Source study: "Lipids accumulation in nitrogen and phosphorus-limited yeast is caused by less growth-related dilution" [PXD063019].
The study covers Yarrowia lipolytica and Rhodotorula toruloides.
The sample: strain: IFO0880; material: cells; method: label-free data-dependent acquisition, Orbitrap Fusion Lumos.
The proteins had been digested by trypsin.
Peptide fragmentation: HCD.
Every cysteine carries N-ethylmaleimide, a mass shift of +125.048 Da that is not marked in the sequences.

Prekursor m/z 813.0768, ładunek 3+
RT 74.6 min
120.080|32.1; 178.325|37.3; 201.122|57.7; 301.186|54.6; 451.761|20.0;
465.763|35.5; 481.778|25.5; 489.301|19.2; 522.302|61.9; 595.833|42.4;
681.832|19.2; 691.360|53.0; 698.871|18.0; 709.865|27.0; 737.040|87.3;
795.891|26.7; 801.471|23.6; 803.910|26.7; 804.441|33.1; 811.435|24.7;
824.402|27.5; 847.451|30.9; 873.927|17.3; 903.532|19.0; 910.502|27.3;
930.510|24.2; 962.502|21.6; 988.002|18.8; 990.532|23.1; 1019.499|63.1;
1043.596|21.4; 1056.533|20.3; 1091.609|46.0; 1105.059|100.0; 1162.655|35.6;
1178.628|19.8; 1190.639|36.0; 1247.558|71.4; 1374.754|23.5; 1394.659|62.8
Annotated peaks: 489.30: y5, 691.36: y7, 847.45: y9, 1019.50: y11, 1247.56: y12, 988.00: y18^2, 1056.53: y19^2, 1105.06: y20^2, 737.04: y20^3, 930.51: b8, 465.76: b8^2, 1043.60: b9, 522.30: b9^2, 595.83: b10^2, 709.87: b11^2, 795.89: b13^2, 824.40: b14^2, 873.93: b15^2, 201.12: a2, 120.08: imm. F
Top hit: DLPHRPTILFCGDGVSDLSAAK (99%)
Share of listed intensity explained: 58% | Bond coverage: 11 of 21 | Neutral mass: 2436.209 Da